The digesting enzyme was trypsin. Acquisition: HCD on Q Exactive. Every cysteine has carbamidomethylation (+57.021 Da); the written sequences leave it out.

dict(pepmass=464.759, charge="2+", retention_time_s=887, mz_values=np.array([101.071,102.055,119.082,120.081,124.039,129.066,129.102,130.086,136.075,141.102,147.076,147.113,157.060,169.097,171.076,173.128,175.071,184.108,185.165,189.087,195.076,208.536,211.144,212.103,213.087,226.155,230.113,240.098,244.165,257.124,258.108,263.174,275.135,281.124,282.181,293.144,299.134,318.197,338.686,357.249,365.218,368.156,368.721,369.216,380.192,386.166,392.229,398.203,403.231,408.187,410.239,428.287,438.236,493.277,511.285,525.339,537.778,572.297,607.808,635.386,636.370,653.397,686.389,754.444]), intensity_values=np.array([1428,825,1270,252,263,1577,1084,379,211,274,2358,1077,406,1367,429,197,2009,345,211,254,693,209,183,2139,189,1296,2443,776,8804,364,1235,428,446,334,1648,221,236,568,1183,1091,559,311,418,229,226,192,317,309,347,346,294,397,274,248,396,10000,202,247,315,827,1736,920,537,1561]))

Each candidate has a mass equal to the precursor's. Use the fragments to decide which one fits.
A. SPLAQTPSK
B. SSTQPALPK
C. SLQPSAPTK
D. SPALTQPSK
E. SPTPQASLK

SSTQPALPK, option B. Matched b and y fragment ions: 2 for A, 9 for B, 1 for C, 2 for D and 1 for E.

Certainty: 99%
Peak identities:
- 147.113: y1
- 244.165: y2
- 357.249: y3
- 428.287: y4
- 525.339: y5
- 263.174: y5++
- 653.397: y6
- 754.444: y7
- 175.071: b2
- 129.102: y1-H2O
- 130.086: y1-NH3
- 226.155: y2-H2O
- 636.370: y6-NH3
- 368.721: y7-H2O++
- 369.216: y7-NH3++
- 157.060: b2-H2O
- 258.108: b3-H2O
- 386.166: b4-H2O
- 147.076: a2
- 141.102: internal PA-CO
- 169.097: internal PA
- 171.076: internal ST-H2O
- 189.087: internal ST
- 211.144: internal LP
- 212.103: internal TQ-H2O
- 230.113: internal TQ
- 282.181: internal PAL
- 398.203: internal TQPA
- 410.239: internal QPAL
- 101.071: immonium Q